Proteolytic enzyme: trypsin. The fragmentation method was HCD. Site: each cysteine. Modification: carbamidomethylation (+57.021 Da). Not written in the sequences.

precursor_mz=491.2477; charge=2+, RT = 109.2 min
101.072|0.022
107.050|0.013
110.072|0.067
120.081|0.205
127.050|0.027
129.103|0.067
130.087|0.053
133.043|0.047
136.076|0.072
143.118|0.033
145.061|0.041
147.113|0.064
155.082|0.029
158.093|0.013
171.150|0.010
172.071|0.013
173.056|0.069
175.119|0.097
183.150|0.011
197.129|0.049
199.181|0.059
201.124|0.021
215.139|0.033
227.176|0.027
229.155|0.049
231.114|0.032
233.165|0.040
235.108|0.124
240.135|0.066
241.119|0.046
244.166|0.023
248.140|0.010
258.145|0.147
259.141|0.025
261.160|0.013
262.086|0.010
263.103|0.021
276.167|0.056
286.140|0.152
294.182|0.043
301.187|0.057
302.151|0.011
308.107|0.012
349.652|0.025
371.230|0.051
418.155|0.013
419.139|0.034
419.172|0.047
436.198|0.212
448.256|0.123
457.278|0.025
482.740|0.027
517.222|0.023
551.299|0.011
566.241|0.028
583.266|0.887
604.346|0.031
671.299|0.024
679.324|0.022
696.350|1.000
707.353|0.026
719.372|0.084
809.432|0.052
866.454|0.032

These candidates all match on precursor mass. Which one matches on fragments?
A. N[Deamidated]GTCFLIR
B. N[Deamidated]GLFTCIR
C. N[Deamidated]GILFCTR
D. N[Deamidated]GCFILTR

C (N[Deamidated]GILFCTR). b and y ion matches: 4 for A, 6 for B, 9 for C and 5 for D.

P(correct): 0.99
Peak identities: 696.350: y5, 583.266: y4, 436.198: y3, 120.081: imm F, 286.140: b3, 258.145: a3, 175.119: y1, 173.056: b2, 199.181: int(IL-CO), 276.167: y2, 809.432: y6, 419.172: y3-NH3, 133.043: imm C(cam), 145.061: a2, 233.165: int(LF-CO), 866.454: y7, 566.241: y4-NH3, 227.176: int(IL), 259.141: y2-NH3, 679.324: y5-NH3, 158.093: y1-NH3, 261.160: int(LF), 308.107: int(FC), 262.086: int(CT)